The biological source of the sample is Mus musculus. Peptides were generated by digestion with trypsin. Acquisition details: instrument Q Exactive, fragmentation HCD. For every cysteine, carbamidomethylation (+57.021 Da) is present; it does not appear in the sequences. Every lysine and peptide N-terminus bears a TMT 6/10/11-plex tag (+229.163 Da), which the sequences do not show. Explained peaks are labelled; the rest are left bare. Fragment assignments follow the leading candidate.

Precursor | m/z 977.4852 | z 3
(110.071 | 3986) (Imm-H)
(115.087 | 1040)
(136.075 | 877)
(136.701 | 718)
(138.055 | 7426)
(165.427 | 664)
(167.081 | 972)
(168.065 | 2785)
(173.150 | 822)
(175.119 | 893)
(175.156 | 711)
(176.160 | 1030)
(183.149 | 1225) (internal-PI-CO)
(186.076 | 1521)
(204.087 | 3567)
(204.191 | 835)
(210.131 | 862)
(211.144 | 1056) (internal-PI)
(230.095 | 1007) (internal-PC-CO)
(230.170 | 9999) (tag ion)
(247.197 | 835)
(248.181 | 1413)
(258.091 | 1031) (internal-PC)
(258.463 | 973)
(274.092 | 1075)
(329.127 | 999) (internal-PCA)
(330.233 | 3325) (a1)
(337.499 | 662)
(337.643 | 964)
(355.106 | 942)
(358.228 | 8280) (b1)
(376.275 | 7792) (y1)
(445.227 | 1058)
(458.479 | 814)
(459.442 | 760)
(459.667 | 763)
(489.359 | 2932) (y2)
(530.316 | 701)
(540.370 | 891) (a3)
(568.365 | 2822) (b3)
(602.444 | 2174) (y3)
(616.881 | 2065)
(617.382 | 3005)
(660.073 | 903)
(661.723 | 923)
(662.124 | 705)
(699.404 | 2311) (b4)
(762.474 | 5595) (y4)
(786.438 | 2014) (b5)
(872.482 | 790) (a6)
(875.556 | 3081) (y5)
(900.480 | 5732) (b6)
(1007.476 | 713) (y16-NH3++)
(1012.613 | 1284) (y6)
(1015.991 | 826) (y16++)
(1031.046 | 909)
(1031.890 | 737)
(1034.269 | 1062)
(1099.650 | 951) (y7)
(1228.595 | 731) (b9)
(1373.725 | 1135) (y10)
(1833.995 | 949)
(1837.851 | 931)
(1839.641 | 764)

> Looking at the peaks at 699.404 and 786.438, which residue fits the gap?
Delta = 87.034; match: serine (S) (residue mass 87.032).

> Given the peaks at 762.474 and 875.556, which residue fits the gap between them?
The two peaks differ by 113.082; this matches leucine or isoleucine (L/I), residue mass 113.084.

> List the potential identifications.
{"QPIMSNPCATNNGGCSHLCLIK": "99%"}

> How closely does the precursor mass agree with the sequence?
theoretical_mz=977.4885; error=-3.4 ppm.

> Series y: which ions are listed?
y1, y2, y3, y4, y5, y6, y7, y10 and y16.

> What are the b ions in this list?
b1, b3, b4, b5, b6 and b9.

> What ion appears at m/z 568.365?
The identity of the m/z 568.365 peak is b3: the first 3 residues (QPI), charge 1+.